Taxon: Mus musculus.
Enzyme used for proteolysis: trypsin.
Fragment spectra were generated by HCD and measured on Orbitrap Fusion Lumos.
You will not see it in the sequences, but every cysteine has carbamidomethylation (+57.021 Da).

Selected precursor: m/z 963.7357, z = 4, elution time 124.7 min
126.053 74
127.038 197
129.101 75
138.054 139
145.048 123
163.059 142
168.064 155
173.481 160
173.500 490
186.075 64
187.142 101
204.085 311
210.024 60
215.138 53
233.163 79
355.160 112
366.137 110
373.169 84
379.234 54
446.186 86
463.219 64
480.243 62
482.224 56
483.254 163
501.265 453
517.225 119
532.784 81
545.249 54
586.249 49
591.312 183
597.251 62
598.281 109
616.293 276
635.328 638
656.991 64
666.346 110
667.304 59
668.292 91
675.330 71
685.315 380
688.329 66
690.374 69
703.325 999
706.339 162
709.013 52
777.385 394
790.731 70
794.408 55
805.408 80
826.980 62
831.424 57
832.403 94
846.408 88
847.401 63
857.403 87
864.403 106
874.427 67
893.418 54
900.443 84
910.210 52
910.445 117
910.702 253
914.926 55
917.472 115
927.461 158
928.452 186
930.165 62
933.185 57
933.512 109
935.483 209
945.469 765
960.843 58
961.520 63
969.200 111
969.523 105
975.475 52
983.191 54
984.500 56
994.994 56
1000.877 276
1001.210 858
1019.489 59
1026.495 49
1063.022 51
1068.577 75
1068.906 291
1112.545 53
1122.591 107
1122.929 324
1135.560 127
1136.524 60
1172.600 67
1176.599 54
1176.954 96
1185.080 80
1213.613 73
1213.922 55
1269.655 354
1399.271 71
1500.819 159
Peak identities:
831.424,y7
1172.600,y10
1269.655,y11
635.328,y11^2
910.210,y35^4
215.138,b2
933.512,b19^2
129.101,y1-H2O
187.142,a2
Candidate: TLPPAISAEPSITLSKGDSDNSSSQVPPMLQDTDKPK - low